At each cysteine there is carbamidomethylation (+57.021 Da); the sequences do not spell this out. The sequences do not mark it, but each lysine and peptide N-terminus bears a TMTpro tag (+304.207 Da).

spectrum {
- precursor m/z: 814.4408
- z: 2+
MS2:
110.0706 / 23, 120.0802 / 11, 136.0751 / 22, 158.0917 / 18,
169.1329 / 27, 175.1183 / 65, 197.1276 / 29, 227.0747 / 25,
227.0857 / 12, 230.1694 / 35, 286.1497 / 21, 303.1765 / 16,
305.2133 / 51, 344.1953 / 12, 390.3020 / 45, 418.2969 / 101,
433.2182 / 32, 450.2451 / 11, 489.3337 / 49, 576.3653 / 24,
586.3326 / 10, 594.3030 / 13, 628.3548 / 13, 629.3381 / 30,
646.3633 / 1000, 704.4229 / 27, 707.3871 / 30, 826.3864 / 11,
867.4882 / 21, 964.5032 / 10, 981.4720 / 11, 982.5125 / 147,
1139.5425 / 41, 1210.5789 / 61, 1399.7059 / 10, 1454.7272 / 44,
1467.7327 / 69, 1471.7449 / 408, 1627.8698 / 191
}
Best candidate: LASAGYDPVFGAR
Confidence: 99%
Modifications: only the fixed ones
Elemental formula: C68[13C]7H115N17[15N]2O21
Theoretical neutral mass: 1626.8690 Da
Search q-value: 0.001
Order taken from the database: P8-V9, G11-A12
What each peak is: 120.0802 -> F immonium; 136.0751 -> Y immonium; 158.0917 -> y1-NH3; 169.1329 -> internal-PV-CO; 175.1183 -> y1; 197.1276 -> internal-PV; 286.1497 -> y3-NH3; 303.1765 -> y3; 305.2133 -> tag ion; 344.1953 -> internal-PVF; 390.3020 -> a1; 418.2969 -> b1; 433.2182 -> y4-NH3; 450.2451 -> y4; 489.3337 -> b2; 576.3653 -> b3; 629.3381 -> y6-NH3; 646.3633 -> y6; 704.4229 -> b5; 867.4882 -> b6; 964.5032 -> b7-H2O; 981.4720 -> y9; 982.5125 -> b7; 1139.5425 -> y11; 1210.5789 -> y12; 1627.8698 -> parent

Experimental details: Protease for the digest: trypsin. The instrument in this experiment was Orbitrap Exploris 480. The peak lists were processed by MaxQuant, which moves fragments of known charge to their 1+ m/z.